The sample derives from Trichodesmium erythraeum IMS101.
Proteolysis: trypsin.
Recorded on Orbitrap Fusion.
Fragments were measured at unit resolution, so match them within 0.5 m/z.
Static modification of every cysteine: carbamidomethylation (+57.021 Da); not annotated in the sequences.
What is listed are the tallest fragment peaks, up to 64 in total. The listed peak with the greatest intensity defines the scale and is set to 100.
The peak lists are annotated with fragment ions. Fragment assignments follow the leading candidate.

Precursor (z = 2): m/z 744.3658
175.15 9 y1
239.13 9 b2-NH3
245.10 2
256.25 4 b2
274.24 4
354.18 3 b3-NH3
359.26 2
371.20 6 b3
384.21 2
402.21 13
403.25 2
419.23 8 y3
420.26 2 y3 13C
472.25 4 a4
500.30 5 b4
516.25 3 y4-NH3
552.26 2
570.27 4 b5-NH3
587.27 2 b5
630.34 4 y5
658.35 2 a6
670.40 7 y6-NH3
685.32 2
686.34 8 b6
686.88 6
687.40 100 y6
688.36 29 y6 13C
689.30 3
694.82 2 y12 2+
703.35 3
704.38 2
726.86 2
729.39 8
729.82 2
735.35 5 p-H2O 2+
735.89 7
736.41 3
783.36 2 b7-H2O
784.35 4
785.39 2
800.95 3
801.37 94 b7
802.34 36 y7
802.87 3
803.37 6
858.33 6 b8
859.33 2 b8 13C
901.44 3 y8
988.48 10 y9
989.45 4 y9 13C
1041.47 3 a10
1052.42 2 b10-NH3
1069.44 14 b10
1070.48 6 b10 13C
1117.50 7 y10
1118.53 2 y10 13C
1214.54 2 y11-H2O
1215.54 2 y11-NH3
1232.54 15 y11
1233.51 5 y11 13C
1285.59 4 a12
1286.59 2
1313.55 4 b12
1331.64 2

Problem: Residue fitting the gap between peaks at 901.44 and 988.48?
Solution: The gap equals 87.04 and corresponds to serine (S), which has a residue mass of 87.03.

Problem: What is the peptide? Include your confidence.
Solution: {"VRDESVDGPNPFR": 0.99}

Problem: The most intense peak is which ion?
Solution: The identity of the m/z 687.40 peak is y6: the last 6 residues (GPNPFR), charge 1+.

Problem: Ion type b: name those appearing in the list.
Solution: b2, b3, b4, b5, b6, b7, b8, b10 and b12.

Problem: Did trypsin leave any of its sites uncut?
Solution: Missed after R2; count 1.

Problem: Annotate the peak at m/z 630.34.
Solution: m/z 630.34, ion y5, the last 5 residues (PNPFR), charge 1+.